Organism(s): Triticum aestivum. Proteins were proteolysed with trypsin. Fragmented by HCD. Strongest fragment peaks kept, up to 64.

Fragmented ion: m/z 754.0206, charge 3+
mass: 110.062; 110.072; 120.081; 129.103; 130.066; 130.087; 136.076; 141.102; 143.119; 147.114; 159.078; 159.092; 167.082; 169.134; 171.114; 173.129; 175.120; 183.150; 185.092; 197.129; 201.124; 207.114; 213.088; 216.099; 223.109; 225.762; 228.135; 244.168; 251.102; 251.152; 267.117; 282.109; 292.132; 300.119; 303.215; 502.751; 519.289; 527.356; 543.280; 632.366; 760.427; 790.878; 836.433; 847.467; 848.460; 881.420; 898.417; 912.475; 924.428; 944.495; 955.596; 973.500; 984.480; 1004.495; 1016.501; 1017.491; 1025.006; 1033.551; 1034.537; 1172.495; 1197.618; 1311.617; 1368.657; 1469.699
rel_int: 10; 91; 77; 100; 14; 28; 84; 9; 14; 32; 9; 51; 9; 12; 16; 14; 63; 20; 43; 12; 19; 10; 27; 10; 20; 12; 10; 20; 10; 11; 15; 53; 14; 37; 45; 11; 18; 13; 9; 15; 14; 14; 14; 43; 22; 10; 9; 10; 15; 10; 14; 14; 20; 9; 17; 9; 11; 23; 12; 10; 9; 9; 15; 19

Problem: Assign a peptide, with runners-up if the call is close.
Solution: DPSLSYQTGDYWSQITDKR
Confidence: secure

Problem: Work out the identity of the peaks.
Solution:
imm Y 136.08
int(TG) 159.08
imm W 159.09
int(SL-CO) 173.13
y1 175.12
a2 185.09
int(SL) 201.12
b2 213.09
int(SQ) 216.10
int(SY-CO) 223.11
int(SY) 251.10
b3-H2O 282.11
b3 300.12
y2 303.22
y4 519.29
y5 632.37
y6 760.43
y13-NH3^2 790.88
y7 847.47
y15^2 924.43
y8-NH3 1016.50
y8 1033.55
y10 1311.62
y11 1368.66
y12 1469.70